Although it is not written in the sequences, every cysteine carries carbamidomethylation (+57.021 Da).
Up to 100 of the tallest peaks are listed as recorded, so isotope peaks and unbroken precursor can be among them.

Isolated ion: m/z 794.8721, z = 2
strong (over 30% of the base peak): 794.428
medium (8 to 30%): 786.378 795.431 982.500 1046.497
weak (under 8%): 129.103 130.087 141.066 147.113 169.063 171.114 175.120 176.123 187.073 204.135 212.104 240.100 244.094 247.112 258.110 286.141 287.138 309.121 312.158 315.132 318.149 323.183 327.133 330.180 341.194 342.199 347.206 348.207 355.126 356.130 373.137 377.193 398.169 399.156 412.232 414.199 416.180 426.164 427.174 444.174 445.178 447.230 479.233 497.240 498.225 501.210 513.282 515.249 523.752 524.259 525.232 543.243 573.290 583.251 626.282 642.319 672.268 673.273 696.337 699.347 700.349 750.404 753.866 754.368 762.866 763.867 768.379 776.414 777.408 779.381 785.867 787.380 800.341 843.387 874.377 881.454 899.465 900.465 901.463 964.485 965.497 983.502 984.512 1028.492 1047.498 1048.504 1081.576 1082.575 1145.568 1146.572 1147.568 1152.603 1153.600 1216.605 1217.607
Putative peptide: EGADAVM[Oxidation]LSGETAHGK 0.99
Molecular formula: C64H105N19O26S
Matched intensity: 45%
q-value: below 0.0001
Precursor neutral mass: 1587.730 Da
Assigned peaks:
129.10 → y1-H2O+
130.09 → y1-NH3+
147.11 → y1+
169.06 → b2-H2O+
171.11 → AV internal
187.07 → b2+
204.14 → y2+
240.10 → b3-H2O+
244.09 → GAD internal
247.11 → VM[Oxidation] internal
258.11 → b3+
286.14 → DAV internal
315.13 → GADA internal
318.15 → AVM[Oxidation] internal
323.18 → y3-H2O+
341.19 → y3+
342.20 → y3+ 13C
355.13 → b4-H2O+
356.13 → b4-H2O+ 13C
373.14 → b4+
412.23 → y4+
416.18 → a5+
426.16 → b5-H2O+
444.17 → b5+
445.18 → b5+ 13C
447.23 → VM[Oxidation]LS internal
513.28 → y5+
515.25 → a6+
523.75 → y10++
525.23 → b6-H2O+
543.24 → b6+
573.29 → y11++
626.28 → b7-CH4SO+
642.32 → y6+
672.27 → b7-H2O+
673.27 → b7-H2O+ 13C
699.35 → y7+
700.35 → y7+ 13C
785.87 → parent-H2O++
786.38 → y8+
787.38 → y8+ 13C
881.45 → y9-H2O+
899.47 → y9+
900.47 → y9+ 13C
901.46 → y9+ 13C2
982.50 → y10-CH4SO+
983.50 → y10-CH4SO+ 13C
984.51 → y10-CH4SO+ 13C2
1028.49 → y10-H2O+
1046.50 → y10+
1047.50 → y10+ 13C
1048.50 → y10+ 13C2
1081.58 → y11-CH4SO+
1082.58 → y11-CH4SO+ 13C
1145.57 → y11+
1146.57 → y11+ 13C
1147.57 → y11+ 13C2
1152.60 → y12-CH4SO+
1153.60 → y12-CH4SO+ 13C
1216.61 → y12+
1217.61 → y12+ 13C

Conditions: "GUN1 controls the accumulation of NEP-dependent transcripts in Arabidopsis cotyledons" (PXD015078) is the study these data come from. The specimen is from Arabidopsis thaliana. Protein digestion was performed with trypsin. Spectra from Q Exactive.